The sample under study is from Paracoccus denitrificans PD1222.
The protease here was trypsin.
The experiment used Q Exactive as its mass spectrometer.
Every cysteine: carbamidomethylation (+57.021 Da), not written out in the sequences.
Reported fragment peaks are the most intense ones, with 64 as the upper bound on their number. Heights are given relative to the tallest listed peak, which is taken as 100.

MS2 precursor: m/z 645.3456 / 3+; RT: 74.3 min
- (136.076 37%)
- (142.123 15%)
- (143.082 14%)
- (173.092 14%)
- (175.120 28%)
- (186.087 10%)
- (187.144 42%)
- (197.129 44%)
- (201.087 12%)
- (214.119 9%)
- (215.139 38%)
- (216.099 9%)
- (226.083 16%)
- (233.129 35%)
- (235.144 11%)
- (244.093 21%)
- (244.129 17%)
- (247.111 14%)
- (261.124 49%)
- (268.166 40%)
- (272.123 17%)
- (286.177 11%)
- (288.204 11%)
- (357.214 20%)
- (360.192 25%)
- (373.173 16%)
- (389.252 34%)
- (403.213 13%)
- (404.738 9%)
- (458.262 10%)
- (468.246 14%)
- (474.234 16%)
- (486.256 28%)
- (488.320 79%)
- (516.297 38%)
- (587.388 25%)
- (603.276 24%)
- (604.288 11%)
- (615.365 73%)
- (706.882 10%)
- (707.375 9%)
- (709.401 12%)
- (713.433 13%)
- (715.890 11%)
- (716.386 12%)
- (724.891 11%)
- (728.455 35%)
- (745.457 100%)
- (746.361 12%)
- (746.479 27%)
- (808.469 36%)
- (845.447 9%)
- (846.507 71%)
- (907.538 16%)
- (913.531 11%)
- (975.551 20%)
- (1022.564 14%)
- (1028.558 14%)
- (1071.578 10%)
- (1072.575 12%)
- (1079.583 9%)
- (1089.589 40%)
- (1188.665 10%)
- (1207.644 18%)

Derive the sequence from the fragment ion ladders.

Converting the precursor at m/z 645.3456 (3+) to neutral mass gives 1933.015 Da.

y ladder, starting at 19.018 for water plus a proton, read from the C-terminus:
y1 175.120: +156.102 = R
y2 288.204: +113.084 = L/I
y3 389.252: +101.048 = T
y4 488.320: +99.068 = V
y5 587.388: +99.068 = V
y7 745.457: +158.069 = possibly A + S, or G + T
y8 846.507: +101.050 = T
y9 975.551: +129.044 = E
y10 1089.589: +114.038 = N
y11 1188.665: +99.076 = V
From the final y ion to the full peptide (MH+): 745.36 = a gap that this step does not resolve

b series, reading in from the N-terminus, initial value a proton (1.007):
b2 215.139: +214.132 = possibly L/I + T
b3 286.177: +71.038 = A
b4 357.214: +71.037 = A
b5 486.256: +129.042 = E
b ion 845.447: +359.191 = a gap that this step does not resolve

Given the precursor mass, the b ion at 486.256 and the y ion at 1188.665 break bonds that are 260.11 apart: possibly L/I + M(+15.99), or P + Y

Putting the steps together: <gap 214.132>AAE<gap 260.11>VNET<gap 158.069>VVTLR. This is not a full sequence. Mass does not tell L from I, so L stands for either.

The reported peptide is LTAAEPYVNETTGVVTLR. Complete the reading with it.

214.132 = LT (calculated 214.132)
260.11 = PY (calculated 260.116)
158.069 = TG (calculated 158.069)
The whole peptide comes to 1933.016 Da, against 1933.015 measured.

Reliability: secure, 99%
Peak assignments: 136.076: Imm-Y; 143.082: int. AA; 173.092: int. TA; 175.120: y1; 187.144: a2; 197.129: b2-H2O; 201.087: int. AE; 214.119: int. VN; 215.139: b2; 216.099: int. NE-CO; 226.083: int. NE-H2O; 233.129: int. PY-CO; 244.093: int. NE; 244.129: int. TAA; 261.124: int. PY; 268.166: b3-H2O; 272.123: int. AAE; 286.177: b3; 288.204: y2; 357.214: b4; 360.192: int. PYV; 373.173: int. TAAE; 389.252: y3; 458.262: a5; 468.246: b5-H2O; 474.234: int. PYVN; 486.256: b5; 488.320: y4; 587.388: y5; 603.276: int. PYVNE; 715.890: y13-H2O++; 716.386: y13-NH3++; 724.891: y13++; 745.457: y7; 845.447: b8; 846.507: y8; 975.551: y9; 1071.578: y10-H2O; 1072.575: y10-NH3; 1089.589: y10; 1188.665: y11